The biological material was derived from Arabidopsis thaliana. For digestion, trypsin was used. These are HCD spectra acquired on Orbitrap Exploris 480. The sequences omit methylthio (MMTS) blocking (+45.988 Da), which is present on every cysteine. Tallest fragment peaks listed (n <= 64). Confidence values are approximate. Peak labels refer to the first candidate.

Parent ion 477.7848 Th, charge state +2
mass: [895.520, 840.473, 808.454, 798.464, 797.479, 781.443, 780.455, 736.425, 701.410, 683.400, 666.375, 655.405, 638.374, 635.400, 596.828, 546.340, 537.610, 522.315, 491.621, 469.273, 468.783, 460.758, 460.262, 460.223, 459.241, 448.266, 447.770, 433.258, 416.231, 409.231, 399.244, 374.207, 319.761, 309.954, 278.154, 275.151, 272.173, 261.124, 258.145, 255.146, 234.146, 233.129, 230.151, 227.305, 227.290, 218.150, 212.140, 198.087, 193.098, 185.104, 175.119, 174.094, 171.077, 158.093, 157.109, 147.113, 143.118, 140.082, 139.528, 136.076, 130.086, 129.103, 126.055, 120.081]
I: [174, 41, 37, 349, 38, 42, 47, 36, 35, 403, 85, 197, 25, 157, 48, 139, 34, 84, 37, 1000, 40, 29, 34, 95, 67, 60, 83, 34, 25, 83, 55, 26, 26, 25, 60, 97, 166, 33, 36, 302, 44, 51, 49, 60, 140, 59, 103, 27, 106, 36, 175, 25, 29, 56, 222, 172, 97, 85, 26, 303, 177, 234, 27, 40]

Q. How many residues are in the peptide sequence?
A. Number of residues: 7.

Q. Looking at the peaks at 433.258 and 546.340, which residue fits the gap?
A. The interval measures 113.082 and matches leucine or isoleucine (L/I), residue mass 113.084.

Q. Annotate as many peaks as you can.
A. imm. Y = 136.076, y1-H2O = 157.109, y1-NH3 = 158.093, y1 = 175.119, y2-NH3 = 255.146, y2 = 272.173, y3 = 409.231, b3-NH3 = 416.231, b3 = 433.258, precursor-H2O^2 = 468.783, precursor-NH3^2 = 469.273, y4 = 522.315, b4 = 546.340, y5 = 635.400, a5 = 655.405, b5-NH3 = 666.375, b5 = 683.400, b6 = 780.455, y6-NH3 = 781.443, y6 = 798.464

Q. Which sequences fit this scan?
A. RYILHPR (confident, 99%)

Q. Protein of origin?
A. Large ribosomal subunit protein uL2cz/uL2cy (rpl2-A, P56791), residues 100 to 106; it is shared, with other genes numbering 1.

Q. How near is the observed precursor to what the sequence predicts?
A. Theoretical m/z 477.7852; mass error -0.9 ppm.

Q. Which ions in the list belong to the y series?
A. y1, y2, y3, y4, y5 and y6.

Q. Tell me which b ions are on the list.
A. b3, b4, b5 and b6.